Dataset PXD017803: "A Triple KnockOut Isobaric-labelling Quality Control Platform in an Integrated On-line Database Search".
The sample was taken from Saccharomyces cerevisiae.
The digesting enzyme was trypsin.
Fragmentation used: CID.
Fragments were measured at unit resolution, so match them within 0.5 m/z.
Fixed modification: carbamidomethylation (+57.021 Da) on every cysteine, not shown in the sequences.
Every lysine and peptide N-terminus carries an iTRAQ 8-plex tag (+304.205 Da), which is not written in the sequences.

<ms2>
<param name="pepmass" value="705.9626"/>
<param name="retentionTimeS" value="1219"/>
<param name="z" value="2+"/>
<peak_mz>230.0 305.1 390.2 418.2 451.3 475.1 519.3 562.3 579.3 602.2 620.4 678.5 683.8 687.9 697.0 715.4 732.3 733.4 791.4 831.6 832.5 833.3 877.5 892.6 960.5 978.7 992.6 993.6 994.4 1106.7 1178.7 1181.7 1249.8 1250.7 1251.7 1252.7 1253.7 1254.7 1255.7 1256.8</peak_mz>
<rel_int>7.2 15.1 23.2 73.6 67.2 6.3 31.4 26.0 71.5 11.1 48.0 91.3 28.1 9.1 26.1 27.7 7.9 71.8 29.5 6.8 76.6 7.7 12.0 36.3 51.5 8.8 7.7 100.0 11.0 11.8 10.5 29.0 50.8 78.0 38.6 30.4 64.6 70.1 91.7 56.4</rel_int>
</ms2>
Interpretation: LTTIVQK
Conf.: 99%
Modified residues: only the fixed ones; Molecular formula: C50[13C]14H115N15[15N]2O17; Calculated mass: 1409.9067 Da; Share of listed intensity explained: 58%; Backbone bonds with an ion: 6 of 6; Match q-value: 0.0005; Protein match: C-1-tetrahydrofolate synthase, cytoplasmic (ADE3, P07245); Location: 838-844; Organism: Saccharomyces cerevisiae; Neutral mass: 1409.911 Da
Peak labels: a1 390.2, b1 418.2, y1 451.3, b2 519.3, y2-NH3 562.3, y2 579.3, b3-H2O 602.2, b3 620.4, y3 678.5, precursor-H2O++ 697.0, b4-H2O 715.4, b4 733.4, y4 791.4, b5 832.5, b5 13C 833.3, y5 892.6, b6 960.5, y6 993.6, y6 13C 994.4